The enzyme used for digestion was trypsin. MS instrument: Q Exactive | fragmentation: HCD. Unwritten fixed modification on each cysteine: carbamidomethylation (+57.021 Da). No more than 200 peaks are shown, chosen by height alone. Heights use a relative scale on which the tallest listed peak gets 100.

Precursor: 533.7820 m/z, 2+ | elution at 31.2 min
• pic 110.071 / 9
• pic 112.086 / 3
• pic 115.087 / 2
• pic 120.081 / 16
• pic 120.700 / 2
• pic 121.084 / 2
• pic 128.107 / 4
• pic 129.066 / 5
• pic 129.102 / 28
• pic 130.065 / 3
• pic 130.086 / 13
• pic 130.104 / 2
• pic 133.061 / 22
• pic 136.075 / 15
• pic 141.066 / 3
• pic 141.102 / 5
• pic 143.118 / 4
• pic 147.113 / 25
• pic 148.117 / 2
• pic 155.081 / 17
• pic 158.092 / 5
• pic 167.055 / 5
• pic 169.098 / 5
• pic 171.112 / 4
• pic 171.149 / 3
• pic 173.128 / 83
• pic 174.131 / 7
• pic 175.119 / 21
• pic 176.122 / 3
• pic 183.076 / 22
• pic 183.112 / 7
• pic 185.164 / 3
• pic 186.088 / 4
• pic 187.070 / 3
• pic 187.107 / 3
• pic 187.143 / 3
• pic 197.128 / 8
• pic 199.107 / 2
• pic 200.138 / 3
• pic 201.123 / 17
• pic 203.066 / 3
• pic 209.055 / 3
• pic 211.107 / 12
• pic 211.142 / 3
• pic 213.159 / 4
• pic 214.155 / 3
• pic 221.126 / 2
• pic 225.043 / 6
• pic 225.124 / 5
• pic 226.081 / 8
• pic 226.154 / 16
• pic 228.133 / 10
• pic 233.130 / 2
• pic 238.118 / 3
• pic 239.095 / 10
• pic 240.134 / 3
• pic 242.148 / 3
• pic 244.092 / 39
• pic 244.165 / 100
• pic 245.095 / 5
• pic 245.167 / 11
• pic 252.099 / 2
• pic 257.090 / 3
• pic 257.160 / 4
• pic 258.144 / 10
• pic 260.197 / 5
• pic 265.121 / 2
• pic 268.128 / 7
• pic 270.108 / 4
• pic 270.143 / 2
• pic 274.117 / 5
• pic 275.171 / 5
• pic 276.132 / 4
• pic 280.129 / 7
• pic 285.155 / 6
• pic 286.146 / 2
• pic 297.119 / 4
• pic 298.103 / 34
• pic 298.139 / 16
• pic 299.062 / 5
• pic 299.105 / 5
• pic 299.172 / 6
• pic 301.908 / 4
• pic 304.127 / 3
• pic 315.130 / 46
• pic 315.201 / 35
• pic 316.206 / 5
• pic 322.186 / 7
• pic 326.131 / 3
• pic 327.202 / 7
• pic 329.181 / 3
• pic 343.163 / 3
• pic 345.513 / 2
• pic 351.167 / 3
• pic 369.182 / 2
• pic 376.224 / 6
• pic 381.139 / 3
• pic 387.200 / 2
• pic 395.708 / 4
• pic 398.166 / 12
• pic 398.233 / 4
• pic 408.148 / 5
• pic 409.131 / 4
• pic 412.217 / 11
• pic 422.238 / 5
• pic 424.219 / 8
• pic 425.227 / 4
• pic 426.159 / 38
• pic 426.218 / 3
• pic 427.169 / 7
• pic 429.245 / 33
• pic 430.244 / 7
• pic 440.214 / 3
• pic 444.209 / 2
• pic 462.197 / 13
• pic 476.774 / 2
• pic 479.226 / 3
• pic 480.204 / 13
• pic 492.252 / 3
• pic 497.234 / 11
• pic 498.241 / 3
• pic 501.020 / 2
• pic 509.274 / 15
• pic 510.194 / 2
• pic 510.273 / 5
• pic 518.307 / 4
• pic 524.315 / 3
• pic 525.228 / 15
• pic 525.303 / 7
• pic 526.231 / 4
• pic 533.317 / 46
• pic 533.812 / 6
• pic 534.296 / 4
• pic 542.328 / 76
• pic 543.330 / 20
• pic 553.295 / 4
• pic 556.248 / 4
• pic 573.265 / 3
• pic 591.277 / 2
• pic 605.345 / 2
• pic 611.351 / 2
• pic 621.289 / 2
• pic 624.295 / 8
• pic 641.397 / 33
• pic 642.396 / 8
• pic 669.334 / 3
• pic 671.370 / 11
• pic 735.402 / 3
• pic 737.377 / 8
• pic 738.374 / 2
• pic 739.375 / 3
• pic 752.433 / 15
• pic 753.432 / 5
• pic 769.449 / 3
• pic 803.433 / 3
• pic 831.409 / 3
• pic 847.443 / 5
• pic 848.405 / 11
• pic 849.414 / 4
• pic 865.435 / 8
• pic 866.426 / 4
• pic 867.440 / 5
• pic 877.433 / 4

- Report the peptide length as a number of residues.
  The peptide is 10 residues long.

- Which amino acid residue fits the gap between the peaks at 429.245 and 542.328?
  Spacing 113.083 -> leucine or isoleucine (L/I), residue mass 113.084.

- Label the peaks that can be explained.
  m/z 147.113: y1+ +K
m/z 244.165: y2+ +P
m/z 315.201: y3+ +A
m/z 429.245: y4+ +N
m/z 542.328: y5+ +L
m/z 641.397: y6+ +V
m/z 769.449: y7+ +Q
m/z 183.076: b2+ +[Gln->pyro-Glu]-QA
m/z 298.103: b3+ +D
m/z 426.159: b4+ +Q
m/z 525.228: b5+ +V
m/z 129.102: y1-H2O+
m/z 130.086: y1-NH3+
m/z 226.154: y2-H2O+
m/z 412.217: y4-NH3+
m/z 525.303: y5-NH3+
m/z 752.433: y7-NH3+
m/z 408.148: b4-H2O+
m/z 409.131: b4-NH3+
m/z 621.289: b6-NH3+
m/z 155.081: a2+
m/z 270.108: a3+
m/z 398.166: a4+
m/z 497.234: a5+
m/z 299.172: int(LNA)
m/z 315.130: int(ADQ)
m/z 327.202: int(VLN)
m/z 343.163: int(DQV)
m/z 130.104: y1-H2O+ 13C
m/z 148.117: y1+ 13C
m/z 245.167: y2+ 13C
m/z 299.105: b3+ 13C
m/z 316.206: y3+ 13C
m/z 498.241: a5+ 13C
m/z 526.231: b5+ 13C
m/z 543.330: y5+ 13C
m/z 642.396: y6+ 13C
m/z 753.432: y7-NH3+ 13C

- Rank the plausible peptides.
  [Gln->pyro-Glu]-QADQVLNAPK (99%)